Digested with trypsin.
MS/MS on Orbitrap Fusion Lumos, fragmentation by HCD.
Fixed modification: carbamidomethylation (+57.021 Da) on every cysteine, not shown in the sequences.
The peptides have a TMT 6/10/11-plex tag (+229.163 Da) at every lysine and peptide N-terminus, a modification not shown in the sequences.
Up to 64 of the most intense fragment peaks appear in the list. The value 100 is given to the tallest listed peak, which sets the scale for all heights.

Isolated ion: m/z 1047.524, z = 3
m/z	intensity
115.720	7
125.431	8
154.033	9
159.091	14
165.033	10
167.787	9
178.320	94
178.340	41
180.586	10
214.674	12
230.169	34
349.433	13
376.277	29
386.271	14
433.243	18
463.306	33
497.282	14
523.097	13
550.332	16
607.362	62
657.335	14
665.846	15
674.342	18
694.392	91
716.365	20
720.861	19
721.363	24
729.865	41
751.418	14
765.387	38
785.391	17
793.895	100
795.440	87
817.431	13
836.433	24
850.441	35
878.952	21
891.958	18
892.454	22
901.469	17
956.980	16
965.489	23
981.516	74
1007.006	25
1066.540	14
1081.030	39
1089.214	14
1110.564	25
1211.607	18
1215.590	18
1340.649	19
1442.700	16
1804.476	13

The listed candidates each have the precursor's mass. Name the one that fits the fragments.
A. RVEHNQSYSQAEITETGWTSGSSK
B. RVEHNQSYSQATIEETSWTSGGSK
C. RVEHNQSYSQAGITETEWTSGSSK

C

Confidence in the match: 99%
Labelled peaks:
- b12(2+), 793.90
- y5, 694.39
- y6, 795.44
- y7, 981.52
- y4, 607.36
- b10(2+), 729.87
- b11(2+), 765.39
- b13(2+), 850.44
- whole tag, 230.17
- y2, 463.31
- y1, 376.28
- b16-H2O(2+), 1007.01
- y8, 1110.56
- y11(2+), 721.36
- b15(2+), 965.49
- b14-NH3(2+), 892.45
- y10, 1340.65
- b10-H2O(2+), 720.86
- b19-NH3(2+), 1215.59
- y9, 1211.61
- b14-H2O(2+), 891.96
- b5(2+), 433.24
- b12-NH3(2+), 785.39
- b15-NH3(2+), 956.98
- y3, 550.33
- b9(2+), 665.85
- b9-NH3(2+), 657.34
- b6(2+), 497.28
- imm(W), 159.09
- b1, 386.27